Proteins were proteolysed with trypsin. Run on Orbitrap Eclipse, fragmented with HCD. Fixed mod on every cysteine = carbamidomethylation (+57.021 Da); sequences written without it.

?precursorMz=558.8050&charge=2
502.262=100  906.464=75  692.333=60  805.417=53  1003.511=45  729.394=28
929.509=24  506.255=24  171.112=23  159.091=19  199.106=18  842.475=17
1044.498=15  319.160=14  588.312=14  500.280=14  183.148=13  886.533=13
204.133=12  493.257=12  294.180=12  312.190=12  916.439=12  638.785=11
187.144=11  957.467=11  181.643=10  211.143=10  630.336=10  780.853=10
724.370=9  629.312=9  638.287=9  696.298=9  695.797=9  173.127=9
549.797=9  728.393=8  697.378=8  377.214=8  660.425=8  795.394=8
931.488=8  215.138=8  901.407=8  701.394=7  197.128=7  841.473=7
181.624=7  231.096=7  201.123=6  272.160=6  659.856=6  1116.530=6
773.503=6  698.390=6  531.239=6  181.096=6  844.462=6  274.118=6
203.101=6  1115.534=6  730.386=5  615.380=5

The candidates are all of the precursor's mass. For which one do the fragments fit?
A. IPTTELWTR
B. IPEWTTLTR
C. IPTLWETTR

Answer: C

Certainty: near certain
Interpreted peaks: y8++ = 502.262, y7 = 906.464, y5 = 692.333, y6 = 805.417, y8 = 1003.511, y4 = 506.255, int PT-CO = 171.112, immonium W = 159.091, int PT = 199.106, a2 = 183.148, y8-H2O++ = 493.257, b3-H2O = 294.180, b3 = 312.190, int TL-CO = 187.144, b2 = 211.143, prec-H2O++ = 549.797, y3 = 377.214, int TL = 215.138, int TL-H2O = 197.128, int ET = 231.096, int PT-H2O = 181.096, int TT = 203.101